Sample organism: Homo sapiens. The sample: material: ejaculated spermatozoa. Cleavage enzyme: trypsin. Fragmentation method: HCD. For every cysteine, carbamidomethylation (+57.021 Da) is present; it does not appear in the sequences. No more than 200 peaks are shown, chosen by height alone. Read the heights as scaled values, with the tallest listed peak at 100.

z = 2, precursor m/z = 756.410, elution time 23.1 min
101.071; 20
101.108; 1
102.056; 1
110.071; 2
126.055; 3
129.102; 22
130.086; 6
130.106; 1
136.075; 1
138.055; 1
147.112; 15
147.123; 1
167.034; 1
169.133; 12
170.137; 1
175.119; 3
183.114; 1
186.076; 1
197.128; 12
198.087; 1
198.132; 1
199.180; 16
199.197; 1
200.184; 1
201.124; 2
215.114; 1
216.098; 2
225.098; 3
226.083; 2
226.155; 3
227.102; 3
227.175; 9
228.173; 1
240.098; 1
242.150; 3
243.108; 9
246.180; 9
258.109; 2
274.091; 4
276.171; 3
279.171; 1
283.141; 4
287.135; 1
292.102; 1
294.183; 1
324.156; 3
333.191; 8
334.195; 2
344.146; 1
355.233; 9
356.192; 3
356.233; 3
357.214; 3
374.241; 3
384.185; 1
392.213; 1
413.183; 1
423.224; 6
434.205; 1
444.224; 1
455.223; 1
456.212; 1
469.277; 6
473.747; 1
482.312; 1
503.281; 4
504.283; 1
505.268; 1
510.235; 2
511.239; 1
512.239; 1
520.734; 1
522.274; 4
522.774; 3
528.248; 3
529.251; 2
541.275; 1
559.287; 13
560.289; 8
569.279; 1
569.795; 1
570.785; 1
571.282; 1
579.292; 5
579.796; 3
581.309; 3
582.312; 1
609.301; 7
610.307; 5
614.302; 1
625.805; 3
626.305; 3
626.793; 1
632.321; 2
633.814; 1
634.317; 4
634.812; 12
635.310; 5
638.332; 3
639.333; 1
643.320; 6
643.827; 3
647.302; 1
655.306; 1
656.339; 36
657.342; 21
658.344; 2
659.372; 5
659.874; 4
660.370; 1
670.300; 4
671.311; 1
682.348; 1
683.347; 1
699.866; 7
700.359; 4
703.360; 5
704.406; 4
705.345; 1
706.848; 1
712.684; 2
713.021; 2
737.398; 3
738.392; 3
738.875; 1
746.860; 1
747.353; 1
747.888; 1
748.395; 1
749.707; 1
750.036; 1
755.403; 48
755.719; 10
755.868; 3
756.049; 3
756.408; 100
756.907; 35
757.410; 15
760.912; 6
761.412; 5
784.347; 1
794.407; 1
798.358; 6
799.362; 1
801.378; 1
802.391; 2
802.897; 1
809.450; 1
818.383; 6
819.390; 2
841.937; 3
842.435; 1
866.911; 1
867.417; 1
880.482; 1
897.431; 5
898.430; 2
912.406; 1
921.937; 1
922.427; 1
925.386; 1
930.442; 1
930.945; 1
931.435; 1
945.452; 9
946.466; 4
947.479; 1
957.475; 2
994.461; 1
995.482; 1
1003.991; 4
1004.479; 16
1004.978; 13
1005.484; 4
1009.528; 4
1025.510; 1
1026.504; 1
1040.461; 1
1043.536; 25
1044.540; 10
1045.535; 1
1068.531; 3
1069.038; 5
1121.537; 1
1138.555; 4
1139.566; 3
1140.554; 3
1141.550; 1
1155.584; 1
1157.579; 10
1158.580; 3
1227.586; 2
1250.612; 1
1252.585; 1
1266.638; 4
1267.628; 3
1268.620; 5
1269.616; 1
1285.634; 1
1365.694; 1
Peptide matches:
- LLQNPKDAEEQVK (confidence 0.99)
PTMs: none | Formula: C65H110N18O23 | Monoisotopic mass: 1510.7991 Da | Matched intensity: 49% | Backbone bonds with an ion: 12 of 12 | From protein: Adenylate kinase 8 (AK8, Q96MA6) | Observed mass: 1510.805 Da | Stretches of unproven order: none
Fragment ions: 101.071 [immonium Q]; 101.108 [immonium K]; 102.056 [immonium E]; 129.102 [y(1)-H2O]; 130.086 [y(1)-NH3]; 130.106 [y(1)-H2O iso1]; 147.112 [y(1)]; 199.180 [a(2)]; 200.184 [a(2) iso1]; 227.175 [b(2)]; 246.180 [y(2)]; 355.233 [b(3)]; 356.192 [int. LQN]; 356.233 [b(3) iso1]; 357.214 [y(3)-NH3]; 374.241 [y(3)]; 455.223 [int. NPKD]; 469.277 [b(4)]; 473.747 [y(8)++]; 503.281 [y(4)]; 504.283 [y(4) iso1]; 505.268 [b(9)++]; 522.274 [y(9)++]; 522.774 [y(9)++ iso1]; 569.795 [b(10)++]; 570.785 [y(10)-NH3++]; 571.282 [y(10)-NH3++ iso1]; 579.292 [y(10)++]; 579.796 [y(10)++ iso1]; 632.321 [y(5)]; 633.814 [b(11)++]; 634.317 [y(11)-H2O++]; 634.812 [y(11)-NH3++]; 635.310 [y(11)-NH3++ iso1]; 643.320 [y(11)++]; 643.827 [y(11)++ iso1]; 670.300 [int. PKDAEE]; 699.866 [y(12)++]; 703.360 [y(6)]; 747.888 [p-NH3++]; 748.395 [p-NH3++ iso1]; 756.408 [p++]; 756.907 [p++ iso1]; 757.410 [p++ iso2]; 809.450 [b(7)]; 818.383 [y(7)]; 819.390 [y(7) iso1]; 880.482 [b(8)]; 1009.528 [b(9)]; 1025.510 [y(9)-H2O]; 1026.504 [y(9)-NH3]; 1043.536 [y(9)]; 1044.540 [y(9) iso1]; 1045.535 [y(9) iso2]; 1121.537 [b(10)-NH3]; 1140.554 [y(10)-NH3]; 1141.550 [y(10)-NH3 iso1]; 1157.579 [y(10)]; 1158.580 [y(10) iso1]; 1266.638 [b(11)]; 1268.620 [y(11)-NH3]; 1269.616 [y(11)-NH3 iso1]; 1285.634 [y(11)]; 1365.694 [b(12)]